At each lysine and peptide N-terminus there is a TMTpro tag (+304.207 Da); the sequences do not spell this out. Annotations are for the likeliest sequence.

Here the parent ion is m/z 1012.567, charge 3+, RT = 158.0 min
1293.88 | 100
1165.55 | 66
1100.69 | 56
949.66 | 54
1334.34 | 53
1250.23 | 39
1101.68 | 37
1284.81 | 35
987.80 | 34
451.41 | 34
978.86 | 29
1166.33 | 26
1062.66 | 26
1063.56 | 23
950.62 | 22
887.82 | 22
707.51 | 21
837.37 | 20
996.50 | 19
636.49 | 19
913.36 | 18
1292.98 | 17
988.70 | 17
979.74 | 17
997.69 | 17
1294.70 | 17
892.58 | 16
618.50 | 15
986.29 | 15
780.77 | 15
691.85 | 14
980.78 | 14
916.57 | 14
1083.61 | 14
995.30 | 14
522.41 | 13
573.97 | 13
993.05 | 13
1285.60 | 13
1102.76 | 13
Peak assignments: y1 at 451.41 | y2 at 522.41 | y3-H2O at 618.50 | y3 at 636.49 | y4 at 707.51 | b12++ at 780.77 | b13++ at 837.37 | b14++ at 887.82 | y6 at 892.58 | b6 at 916.57 | y7 at 949.66 | y7 iso1 at 950.62 | b16++ at 987.80 | y8 at 1062.66 | b8 at 1100.69 | b8 iso1 at 1101.68 | b20++ at 1165.55
Likeliest peptide: NIAELAALSQDELTSILGNAANAK
Reliability: 90%
Formula: C119[13C]14H225N31[15N]4O44
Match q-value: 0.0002
From protein: DNA repair endonuclease XPF (ERCC4, Q92889)
Taxon: Homo sapiens

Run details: Taxon: Homo sapiens. HEK293T cells were subjected to Torin1 treatment or withdrawal of single amino acids, and newly synthesized proteins were labelled with azidohomoalanine, enriched on streptavidin and quantified by TMTpro 16plex. Sample details: strain: HEK293T; material: cultured cells; extract: AHA-labelled newly synthesized proteins, streptavidin enrichment. The protease used was trypsin. How were the spectra acquired? On Orbitrap Fusion Lumos, using CID. The fragment scans are low resolution (about ±0.5 m/z).